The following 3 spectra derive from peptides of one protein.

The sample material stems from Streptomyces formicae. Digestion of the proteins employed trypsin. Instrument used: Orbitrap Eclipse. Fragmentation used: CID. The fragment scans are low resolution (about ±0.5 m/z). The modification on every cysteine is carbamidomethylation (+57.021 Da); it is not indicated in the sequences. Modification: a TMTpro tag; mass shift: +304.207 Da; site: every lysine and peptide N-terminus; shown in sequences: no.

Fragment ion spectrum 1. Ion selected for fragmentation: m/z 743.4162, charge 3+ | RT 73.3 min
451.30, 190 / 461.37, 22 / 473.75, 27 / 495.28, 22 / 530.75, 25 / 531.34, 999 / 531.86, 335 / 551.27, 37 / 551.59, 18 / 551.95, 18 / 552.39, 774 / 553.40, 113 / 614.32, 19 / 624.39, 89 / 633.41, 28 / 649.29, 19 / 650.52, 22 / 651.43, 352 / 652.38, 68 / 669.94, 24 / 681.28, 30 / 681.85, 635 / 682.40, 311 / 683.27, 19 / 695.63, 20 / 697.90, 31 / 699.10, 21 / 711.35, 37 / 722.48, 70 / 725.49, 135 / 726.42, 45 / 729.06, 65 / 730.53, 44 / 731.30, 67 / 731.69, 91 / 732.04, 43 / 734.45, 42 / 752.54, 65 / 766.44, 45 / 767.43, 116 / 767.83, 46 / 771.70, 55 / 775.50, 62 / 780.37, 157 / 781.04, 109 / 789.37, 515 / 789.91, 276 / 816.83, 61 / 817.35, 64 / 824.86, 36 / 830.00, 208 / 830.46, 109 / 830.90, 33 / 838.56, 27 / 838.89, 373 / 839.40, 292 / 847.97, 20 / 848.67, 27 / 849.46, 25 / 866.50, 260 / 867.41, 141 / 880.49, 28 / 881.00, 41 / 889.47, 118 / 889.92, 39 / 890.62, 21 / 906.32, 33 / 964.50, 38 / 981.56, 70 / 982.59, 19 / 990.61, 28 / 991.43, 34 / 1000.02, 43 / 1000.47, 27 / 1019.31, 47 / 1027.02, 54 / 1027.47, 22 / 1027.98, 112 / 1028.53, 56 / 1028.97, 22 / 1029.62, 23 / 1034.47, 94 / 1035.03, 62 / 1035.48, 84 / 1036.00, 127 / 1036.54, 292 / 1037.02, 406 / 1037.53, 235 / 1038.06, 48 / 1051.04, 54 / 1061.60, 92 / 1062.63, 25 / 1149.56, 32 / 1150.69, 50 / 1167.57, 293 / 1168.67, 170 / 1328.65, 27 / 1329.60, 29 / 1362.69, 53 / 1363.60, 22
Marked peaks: [(451.30, "y1"), (552.39, "y2"), (651.43, "y3"), (752.54, "y4"), (866.50, "y5"), (981.56, "y6"), (1167.57, "y7"), (461.37, "b1"), (1061.60, "b7"), (531.34, "b7++"), (624.39, "b8++"), (1362.69, "b9"), (681.85, "b9++"), (789.37, "b11++"), (838.89, "b12++"), (889.47, "b13++"), (734.45, "y4-H2O"), (964.50, "y6-NH3"), (780.37, "b11-H2O++"), (830.00, "b12-H2O++"), (553.40, "y2 iso1"), (652.38, "y3 iso1"), (867.41, "y5 iso1"), (982.59, "y6 iso1"), (1062.63, "b7 iso1"), (1168.67, "y7 iso1"), (1363.60, "b9 iso1")]
Matches:
* RPVAAFDWDNTVTK (prob. 99%)

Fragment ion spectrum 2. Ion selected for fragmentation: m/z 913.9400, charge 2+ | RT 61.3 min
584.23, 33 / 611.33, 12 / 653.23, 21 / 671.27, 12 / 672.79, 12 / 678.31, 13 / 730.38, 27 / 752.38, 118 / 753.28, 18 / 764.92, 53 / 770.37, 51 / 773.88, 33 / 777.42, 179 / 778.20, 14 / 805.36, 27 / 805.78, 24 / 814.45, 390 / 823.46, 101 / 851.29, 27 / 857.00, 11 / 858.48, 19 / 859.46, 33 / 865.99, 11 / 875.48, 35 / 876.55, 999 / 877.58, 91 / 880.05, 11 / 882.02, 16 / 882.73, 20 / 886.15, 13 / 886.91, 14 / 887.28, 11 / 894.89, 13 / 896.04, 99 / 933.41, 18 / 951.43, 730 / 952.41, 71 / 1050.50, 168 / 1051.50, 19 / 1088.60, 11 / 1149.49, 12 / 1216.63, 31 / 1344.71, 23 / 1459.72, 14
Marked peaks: [(611.33, "y5"), (951.43, "y8"), (1050.50, "y9"), (777.42, "b5"), (876.55, "b6"), (1088.60, "b8"), (1216.63, "b9"), (1344.71, "b10"), (1459.72, "b11"), (859.46, "b6-NH3"), (877.58, "b6 iso1"), (952.41, "y8 iso1"), (1051.50, "y9 iso1")]
Matches:
* DNGSVVPDQQDSVY (prob. 99%)

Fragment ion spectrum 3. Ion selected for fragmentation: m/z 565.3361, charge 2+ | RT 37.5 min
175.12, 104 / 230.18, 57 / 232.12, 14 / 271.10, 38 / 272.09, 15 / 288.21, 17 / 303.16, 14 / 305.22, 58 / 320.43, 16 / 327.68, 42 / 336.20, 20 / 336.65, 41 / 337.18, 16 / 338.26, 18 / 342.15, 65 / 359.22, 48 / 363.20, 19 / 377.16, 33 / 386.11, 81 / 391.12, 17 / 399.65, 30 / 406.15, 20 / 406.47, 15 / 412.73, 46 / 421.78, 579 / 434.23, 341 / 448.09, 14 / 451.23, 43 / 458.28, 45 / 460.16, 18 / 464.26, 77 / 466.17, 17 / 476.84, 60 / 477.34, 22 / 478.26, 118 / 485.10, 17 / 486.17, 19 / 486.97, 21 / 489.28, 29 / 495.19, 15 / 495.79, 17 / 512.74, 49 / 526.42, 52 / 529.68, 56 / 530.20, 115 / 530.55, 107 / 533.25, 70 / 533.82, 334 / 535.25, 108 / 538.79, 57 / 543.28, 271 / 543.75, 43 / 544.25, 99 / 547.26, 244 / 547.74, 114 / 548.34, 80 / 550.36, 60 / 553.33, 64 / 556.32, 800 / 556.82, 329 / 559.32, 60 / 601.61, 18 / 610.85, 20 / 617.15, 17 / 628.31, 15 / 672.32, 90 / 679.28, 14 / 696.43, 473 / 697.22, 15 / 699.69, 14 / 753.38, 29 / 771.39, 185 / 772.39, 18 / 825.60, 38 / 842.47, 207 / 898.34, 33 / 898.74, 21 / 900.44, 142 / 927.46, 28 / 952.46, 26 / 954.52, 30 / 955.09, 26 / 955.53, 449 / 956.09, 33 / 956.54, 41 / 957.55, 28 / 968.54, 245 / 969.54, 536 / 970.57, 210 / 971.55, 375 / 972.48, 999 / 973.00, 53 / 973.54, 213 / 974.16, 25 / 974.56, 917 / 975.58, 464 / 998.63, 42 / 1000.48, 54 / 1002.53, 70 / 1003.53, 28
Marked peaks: [(175.12, "y1"), (288.21, "y2"), (359.22, "y3"), (458.28, "y4"), (559.32, "y5"), (696.43, "y6"), (434.23, "b1"), (672.32, "b3"), (771.39, "b4"), (386.11, "b4++"), (842.47, "b5"), (421.78, "b5++"), (955.53, "b6"), (478.26, "b6++"), (342.15, "y3-NH3"), (553.33, "b2-H2O"), (753.38, "b4-H2O"), (543.28, "a2"), (556.32, "p-H2O++"), (772.39, "b4 iso1")]
Matches:
* EHTVAIR (prob. 99%)

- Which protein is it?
  phosphoserine phosphatase (KY5_1404c, A0A291Q491).

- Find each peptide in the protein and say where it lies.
  RPVAAFDWDNTVTK (84-97), EHTVAIR (279-285), DNGSVVPDQQDSVY (424-437).

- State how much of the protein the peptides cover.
  Together they cover 35 out of 437 residues (8%).